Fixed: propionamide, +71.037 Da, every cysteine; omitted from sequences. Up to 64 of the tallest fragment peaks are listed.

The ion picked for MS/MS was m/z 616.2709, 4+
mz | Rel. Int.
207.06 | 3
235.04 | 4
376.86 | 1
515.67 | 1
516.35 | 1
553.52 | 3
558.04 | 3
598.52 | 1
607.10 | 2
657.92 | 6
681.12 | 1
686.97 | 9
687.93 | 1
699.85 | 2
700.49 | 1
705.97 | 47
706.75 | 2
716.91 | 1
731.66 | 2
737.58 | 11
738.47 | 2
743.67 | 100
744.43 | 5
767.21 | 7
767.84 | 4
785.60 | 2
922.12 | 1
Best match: YALGSGASWHEGTDYDNPEHQK - 99%
Mods: none
Chemical formula: C107H148N30O38
Calculated mass: 2461.0571 Da
Error: -1.0 ppm
Cleavages seen: 4 of 21
Order not fixed by the main ion series: Y1-A2, G6-K22
Ions assigned:
657.92: y17^3
686.97: y18^3
705.97: y19^3
743.67: y20^3
235.04: b2
737.58: y20-H2O^3

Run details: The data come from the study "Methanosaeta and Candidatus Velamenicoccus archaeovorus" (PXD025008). The sample: run type: fraction series; organism: Methanosaeta and Candidatus Velamenicoccus archaeovorus (enrichment culture); material: cells; medium: methanogenic medium with limonene as carbon source; extract: 10 000 S pellet (10kS cells); fraction: gel slice 04. Proteins were proteolysed with trypsin. Fragmentation by CID; spectra measured on LTQ Orbitrap Velos. Fragment m/z values are accurate only to about 0.5.